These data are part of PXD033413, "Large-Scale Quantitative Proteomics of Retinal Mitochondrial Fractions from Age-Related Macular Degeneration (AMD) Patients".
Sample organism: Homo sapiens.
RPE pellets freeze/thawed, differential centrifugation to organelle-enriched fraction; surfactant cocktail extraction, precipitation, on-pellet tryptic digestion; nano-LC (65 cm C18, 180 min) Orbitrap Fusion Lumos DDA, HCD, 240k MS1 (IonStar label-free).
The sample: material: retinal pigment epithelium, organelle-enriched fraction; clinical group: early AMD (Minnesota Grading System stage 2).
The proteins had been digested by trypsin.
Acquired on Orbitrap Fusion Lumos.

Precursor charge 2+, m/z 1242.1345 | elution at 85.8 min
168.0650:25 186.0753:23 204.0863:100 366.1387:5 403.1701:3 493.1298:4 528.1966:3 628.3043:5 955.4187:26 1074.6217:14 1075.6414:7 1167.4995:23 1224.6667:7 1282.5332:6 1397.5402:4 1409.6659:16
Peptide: QKGAKQTFEEMMNYIPDLLVK (low, 60%)
Measured neutral mass: 2482.254 Da
Assignments: 1409.6659 -> b12, 1074.6217 -> y9